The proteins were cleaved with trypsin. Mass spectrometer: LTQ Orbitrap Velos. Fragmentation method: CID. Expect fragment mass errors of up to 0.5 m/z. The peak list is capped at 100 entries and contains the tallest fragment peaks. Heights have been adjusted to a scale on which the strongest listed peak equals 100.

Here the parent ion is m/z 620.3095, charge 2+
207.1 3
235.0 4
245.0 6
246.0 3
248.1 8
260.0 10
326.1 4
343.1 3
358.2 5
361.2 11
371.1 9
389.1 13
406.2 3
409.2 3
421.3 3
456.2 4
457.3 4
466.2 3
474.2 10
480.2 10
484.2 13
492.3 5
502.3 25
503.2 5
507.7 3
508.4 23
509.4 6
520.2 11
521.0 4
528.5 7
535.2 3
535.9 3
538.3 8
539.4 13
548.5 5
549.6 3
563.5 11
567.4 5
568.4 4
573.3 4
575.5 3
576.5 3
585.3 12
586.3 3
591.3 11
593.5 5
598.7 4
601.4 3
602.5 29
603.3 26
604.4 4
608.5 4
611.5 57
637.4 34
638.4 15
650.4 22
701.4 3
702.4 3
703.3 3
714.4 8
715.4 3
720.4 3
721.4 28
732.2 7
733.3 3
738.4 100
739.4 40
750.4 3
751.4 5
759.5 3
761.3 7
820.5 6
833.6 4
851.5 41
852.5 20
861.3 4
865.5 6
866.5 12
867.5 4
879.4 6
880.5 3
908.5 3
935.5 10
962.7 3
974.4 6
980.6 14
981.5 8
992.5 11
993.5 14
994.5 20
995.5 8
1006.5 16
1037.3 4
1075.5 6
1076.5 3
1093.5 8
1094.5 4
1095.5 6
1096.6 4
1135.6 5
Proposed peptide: SGDELTEFLTK
Probability: 99%
Also possible: none
Molecular formula: C54H86N12O21 | Explained intensity: 63% | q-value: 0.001 | Measured neutral mass: 1238.604 Da | Residues whose order the peaks leave open: S1-G2
Peak labels:
248.1: y2
260.0: b3
361.2: y3
371.1: b4-H2O
389.1: b4
474.2: a5
484.2: b5-H2O
502.3: b5
503.2: b5 M+1
508.4: y4
509.4: y4 M+1
585.3: b6-H2O
586.3: b6-H2O M+1
603.3: b6
604.4: b6 M+1
611.5: precursor-H2O++
637.4: y5
638.4: y5 M+1
714.4: b7-H2O
715.4: b7-H2O M+1
720.4: y6-H2O
721.4: y6-NH3
732.2: b7
733.3: b7 M+1
738.4: y6
739.4: y6 M+1
833.6: y7-H2O
851.5: y7
852.5: y7 M+1
879.4: b8
880.5: b8 M+1
974.4: b9-H2O
980.6: y8
981.5: y8 M+1
992.5: b9
1075.5: b10-H2O
1076.5: b10-H2O M+1
1093.5: b10
1094.5: b10 M+1
1095.5: y9
1096.6: y9 M+1
1135.6: y10-NH3